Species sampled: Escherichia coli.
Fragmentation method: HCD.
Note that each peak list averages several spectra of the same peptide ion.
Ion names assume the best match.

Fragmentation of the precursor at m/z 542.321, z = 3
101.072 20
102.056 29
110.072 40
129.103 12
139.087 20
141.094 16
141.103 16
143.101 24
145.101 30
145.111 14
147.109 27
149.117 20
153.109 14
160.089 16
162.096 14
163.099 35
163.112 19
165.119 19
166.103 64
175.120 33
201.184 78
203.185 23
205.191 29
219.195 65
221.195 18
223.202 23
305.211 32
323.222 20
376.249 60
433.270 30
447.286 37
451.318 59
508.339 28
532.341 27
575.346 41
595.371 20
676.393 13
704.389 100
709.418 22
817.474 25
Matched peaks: 101.07 immonium Q | 102.06 immonium E | 305.21 intact tag | 376.25 b1 | 447.29 b2 | 451.32 y1 | 508.34 y2 | 575.35 b3 | 595.37 y3 | 676.39 a4 | 704.39 b4 | 709.42 y4 | 817.47 b5
Suggested sequence: [iTRAQ8plex]-AAQEIVNSGK[iTRAQ8plex]
Confidence in the match: firm
Modified residues: an iTRAQ 8-plex tag on the N-terminus and an iTRAQ 8-plex tag on K10; Source protein: ATP-dependent 6-phosphofructokinase isozyme 2 (pfkB, P06999); Protein positions: 208-217; Order taken from the database: none